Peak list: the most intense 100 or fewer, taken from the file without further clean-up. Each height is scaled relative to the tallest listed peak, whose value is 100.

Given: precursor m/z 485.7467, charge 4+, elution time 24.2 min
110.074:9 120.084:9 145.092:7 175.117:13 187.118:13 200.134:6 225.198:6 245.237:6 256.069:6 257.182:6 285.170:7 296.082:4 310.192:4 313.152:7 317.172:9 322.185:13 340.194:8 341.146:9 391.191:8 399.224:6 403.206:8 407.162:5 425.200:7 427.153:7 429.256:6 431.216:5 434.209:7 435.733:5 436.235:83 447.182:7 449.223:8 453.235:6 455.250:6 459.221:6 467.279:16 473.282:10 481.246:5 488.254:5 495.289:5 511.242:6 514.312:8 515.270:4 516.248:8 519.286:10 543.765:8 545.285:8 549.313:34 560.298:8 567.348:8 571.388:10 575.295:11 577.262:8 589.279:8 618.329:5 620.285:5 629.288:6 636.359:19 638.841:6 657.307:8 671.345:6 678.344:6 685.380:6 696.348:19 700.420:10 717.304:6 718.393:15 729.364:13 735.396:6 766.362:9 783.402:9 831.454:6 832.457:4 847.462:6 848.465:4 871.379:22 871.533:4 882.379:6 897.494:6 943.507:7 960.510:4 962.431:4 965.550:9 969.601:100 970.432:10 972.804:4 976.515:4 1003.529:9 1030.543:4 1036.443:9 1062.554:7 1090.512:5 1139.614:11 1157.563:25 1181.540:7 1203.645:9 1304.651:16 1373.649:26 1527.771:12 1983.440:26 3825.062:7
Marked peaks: 175.117 [y(1)] | 322.185 [y(2)] | 436.235 [y(3)] | 549.313 [y(4)] | 636.359 [y(5)] | 783.402 [y(6)] | 403.206 [y(10)^3] | 435.733 [b(7)^2] | 543.765 [b(9)^2] | 1157.563 [b(10)] | 1304.651 [b(11)] | 696.348 [b(12)^2] | 589.279 [b(15)^3] | 618.329 [y(5)-H2O] | 1373.649 [b(12)-H2O] | 481.246 [p-H2O^4] | 110.074 [immonium H] | 120.084 [immonium F]
Candidates, best first: {"DVKNLYHSEAFSINFR": 0.99}
Mods: none
Chemical formula: C88H130N24O26
Bonds covered: 9 of 15
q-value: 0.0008

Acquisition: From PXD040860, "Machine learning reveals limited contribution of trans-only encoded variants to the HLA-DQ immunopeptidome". Taxon: Homo sapiens. Experimental condition: run type: fraction series; strain: IHW09052; material: HLA-homozygous B lymphoblastoid cells; medium: RPMI with 15% fetal bovine serum and sodium pyruvate; extract: HLA-DQ-bound peptides (SPVL3 antibody affinity eluate); fraction: RP-HPLC fraction 22. Proteolytic digestion was not part of the sample preparation. Instrument for these spectra: TripleTOF 5600.